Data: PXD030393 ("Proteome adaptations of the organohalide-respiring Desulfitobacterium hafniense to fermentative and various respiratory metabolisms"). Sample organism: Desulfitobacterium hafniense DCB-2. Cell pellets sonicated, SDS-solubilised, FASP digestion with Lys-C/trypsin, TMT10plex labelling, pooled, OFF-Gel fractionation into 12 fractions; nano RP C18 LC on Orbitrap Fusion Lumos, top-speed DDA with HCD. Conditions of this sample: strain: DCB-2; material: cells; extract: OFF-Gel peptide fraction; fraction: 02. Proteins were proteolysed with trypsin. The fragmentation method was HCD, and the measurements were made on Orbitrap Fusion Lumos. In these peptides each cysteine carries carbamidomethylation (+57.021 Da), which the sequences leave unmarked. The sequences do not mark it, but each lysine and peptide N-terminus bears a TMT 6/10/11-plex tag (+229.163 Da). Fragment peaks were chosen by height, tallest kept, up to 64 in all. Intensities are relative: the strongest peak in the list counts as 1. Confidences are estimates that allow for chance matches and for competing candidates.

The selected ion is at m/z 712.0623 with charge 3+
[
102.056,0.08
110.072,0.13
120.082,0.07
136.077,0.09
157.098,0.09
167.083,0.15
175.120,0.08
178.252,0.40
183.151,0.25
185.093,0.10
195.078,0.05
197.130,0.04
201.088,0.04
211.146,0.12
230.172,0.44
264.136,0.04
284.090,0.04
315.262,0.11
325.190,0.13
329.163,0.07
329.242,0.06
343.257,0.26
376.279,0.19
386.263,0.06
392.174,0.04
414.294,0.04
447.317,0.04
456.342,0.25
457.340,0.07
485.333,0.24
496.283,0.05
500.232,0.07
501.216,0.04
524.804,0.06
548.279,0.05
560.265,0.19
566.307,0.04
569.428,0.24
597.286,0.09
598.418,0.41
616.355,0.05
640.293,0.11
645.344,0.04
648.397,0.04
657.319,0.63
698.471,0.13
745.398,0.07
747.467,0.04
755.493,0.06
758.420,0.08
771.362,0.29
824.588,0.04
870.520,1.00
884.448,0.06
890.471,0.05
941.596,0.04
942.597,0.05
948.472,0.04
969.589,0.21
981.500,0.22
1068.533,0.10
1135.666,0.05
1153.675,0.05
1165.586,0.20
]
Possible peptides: {"IILEGDVPSPINPPAGCR": "very strong"}
PTMs: only the fixed ones
Theoretical neutral mass: 2133.1455 Da
Precursor error: +9.2 ppm
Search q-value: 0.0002
Protein's organism: Desulfitobacterium hafniense
Measured neutral mass: 2133.165 Da
Stretches of unproven order: P14-A15, G16-C17
Identified fragments: 102.06 imm. E, 157.10 int. PS-CO, 167.08 int. PS-H2O, 175.12 y1, 183.15 int. PI-CO, 185.09 int. PS, 197.13 int. VP, 211.15 int. PI, 230.17 cleaved tag, 315.26 a1, 325.19 int. PIN, 329.16 y6++, 343.26 b1, 392.17 y3, 456.34 b2, 560.27 y5, 569.43 b3, 640.29 y6-NH3, 657.32 y6, 698.47 b4, 755.49 b5, 771.36 y7, 870.52 b6, 884.45 y8, 941.60 a7, 942.60 a7 isotope, 969.59 b7, 981.50 y9, 1068.53 y10, 1135.67 b9-H2O, 1153.68 b9, 1165.59 y11